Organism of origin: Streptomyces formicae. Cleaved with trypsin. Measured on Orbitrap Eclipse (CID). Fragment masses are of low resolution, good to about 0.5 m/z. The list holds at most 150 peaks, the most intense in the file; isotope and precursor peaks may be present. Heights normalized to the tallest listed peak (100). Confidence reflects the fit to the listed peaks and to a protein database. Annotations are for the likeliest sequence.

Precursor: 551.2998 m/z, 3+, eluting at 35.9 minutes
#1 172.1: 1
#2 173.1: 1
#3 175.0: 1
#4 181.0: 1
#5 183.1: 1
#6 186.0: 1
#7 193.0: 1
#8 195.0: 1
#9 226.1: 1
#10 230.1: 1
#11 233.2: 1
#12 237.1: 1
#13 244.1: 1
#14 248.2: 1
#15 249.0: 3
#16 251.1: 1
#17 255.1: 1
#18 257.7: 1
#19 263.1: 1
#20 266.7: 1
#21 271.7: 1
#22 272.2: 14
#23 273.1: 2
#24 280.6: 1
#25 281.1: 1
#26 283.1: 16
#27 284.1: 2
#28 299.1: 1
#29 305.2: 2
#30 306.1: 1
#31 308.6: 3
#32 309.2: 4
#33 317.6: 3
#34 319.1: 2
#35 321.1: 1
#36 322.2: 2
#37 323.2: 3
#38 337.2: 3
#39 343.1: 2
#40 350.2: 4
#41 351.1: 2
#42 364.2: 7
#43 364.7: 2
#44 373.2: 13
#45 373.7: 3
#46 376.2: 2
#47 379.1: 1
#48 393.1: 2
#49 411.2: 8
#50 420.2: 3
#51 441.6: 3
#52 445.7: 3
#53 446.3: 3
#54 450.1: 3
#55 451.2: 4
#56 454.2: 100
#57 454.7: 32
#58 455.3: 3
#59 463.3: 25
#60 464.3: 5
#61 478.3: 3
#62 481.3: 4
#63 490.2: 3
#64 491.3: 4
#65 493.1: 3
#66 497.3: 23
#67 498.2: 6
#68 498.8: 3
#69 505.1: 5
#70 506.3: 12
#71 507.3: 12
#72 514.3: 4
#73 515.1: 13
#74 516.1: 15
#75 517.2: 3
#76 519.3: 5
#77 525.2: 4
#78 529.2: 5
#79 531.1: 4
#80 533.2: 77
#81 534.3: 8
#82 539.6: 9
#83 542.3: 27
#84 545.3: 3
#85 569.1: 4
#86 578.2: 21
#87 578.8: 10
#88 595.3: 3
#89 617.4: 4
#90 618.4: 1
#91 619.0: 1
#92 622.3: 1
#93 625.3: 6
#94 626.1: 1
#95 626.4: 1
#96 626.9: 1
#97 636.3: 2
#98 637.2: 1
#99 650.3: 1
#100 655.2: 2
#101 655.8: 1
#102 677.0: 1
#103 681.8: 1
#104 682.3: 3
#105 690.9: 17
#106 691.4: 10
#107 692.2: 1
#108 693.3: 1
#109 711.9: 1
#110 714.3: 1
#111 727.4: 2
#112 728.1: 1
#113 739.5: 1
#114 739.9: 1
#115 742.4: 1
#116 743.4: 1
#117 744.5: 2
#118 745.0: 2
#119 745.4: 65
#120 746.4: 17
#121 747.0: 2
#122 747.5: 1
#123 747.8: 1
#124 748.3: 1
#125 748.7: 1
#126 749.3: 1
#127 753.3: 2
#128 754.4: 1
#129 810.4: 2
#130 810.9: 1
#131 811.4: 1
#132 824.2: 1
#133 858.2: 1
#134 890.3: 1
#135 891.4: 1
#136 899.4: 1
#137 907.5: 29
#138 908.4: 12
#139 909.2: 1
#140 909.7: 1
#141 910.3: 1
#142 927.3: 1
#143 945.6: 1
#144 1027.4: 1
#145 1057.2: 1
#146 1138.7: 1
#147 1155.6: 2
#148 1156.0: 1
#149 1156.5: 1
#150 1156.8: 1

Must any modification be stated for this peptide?
Yes, the peptide carries a TMTpro tag on the N-terminus.

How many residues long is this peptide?
Number of residues: 14.

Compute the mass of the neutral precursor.
1650.878 Da, the result of (m/z minus 1.00728) times 3.

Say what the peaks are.
272.2 y2 | 373.2 b5²⁺ | 454.2 y9²⁺ | 463.3 b2 | 464.3 b2+i | 497.3 y5 | 498.2 y5+i | 514.3 b8²⁺ | 542.3 b3-H2O | 578.2 b9²⁺ | 595.3 y12²⁺ | 617.4 b4 | 618.4 b4+i | 625.3 y6 | 690.9 b12²⁺ | 745.4 b5 | 746.4 b5+i | 753.3 y7 | 754.4 y7+i | 907.5 y9 | 908.4 y9+i

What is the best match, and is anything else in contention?
- [TMTpro]-GTPGQPGQQPGAPR | near certain

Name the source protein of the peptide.
Ser/Arg-related nuclear matrix protein (KY5_5523c, A0A291QFR1), residues 241 to 254.

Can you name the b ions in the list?
b2, b4, b5, b8, b9 and b12.